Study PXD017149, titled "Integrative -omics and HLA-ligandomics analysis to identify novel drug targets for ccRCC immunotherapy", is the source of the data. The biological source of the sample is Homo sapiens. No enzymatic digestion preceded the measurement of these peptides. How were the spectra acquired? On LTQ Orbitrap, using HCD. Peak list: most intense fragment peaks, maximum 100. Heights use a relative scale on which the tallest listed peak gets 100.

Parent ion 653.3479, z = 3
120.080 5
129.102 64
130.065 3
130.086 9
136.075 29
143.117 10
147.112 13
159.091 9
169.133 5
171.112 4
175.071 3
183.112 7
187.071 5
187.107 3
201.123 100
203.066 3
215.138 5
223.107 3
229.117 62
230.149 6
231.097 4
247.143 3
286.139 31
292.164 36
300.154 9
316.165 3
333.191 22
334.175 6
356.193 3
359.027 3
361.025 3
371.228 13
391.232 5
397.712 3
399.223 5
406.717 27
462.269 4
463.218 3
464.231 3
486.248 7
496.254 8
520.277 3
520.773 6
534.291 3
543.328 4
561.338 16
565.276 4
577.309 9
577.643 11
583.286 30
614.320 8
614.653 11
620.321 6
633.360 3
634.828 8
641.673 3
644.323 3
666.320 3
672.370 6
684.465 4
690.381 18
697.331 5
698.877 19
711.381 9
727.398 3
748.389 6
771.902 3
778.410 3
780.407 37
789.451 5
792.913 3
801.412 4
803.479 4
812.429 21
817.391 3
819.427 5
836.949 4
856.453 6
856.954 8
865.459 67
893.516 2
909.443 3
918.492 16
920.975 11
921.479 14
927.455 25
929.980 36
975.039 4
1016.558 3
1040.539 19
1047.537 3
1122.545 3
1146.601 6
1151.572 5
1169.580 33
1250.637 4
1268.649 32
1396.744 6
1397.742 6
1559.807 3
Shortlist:
1. VEGIYKVEIDTKSYWK (moderate)
2. VEGLYKVELDTKSYWK (very weak)
The I/L forms fit the peaks equally well.
Matched peaks, assuming the first:
129.10 y1-H2O
130.09 y1-NH3
136.08 immonium Y
143.12 internal GI-CO
147.11 y1
159.09 immonium W
171.11 internal GI
187.07 internal EG
201.12 a2
229.12 b2
230.15 internal TK
286.14 b3
292.16 internal YK
300.15 internal EGI
316.17 y2-NH3
333.19 y2
334.18 internal GIY
356.19 y5^2+
371.23 a4
391.23 internal YKV
397.71 y6-H2O^2+
399.22 b4
406.72 y6^2+
462.27 internal GIYK
463.22 internal EGIY
464.23 y7^2+
496.25 y3
520.28 internal YKVE
520.77 y8^2+
565.28 y4-H2O
577.31 y14^3+
577.64 y14^3+ isotope
583.29 y4
620.32 y15^3+
634.83 y10^2+
672.37 b6-H2O
690.38 b6
698.88 y11^2+
711.38 y5
780.41 y12^2+
789.45 b7
812.43 y6
836.95 y13^2+
856.45 y14-H2O^2+
856.95 y14-NH3^2+
865.46 y14^2+
909.44 y7-H2O
918.49 b8
920.98 y15-H2O^2+
921.48 y15-H2O^2+ isotope
927.46 y7
929.98 y15^2+
1040.54 y8
1146.60 b10
1151.57 y9-H2O
1169.58 y9
1250.64 y10-H2O
1268.65 y10
1396.74 y11
1397.74 y11 isotope
1559.81 y12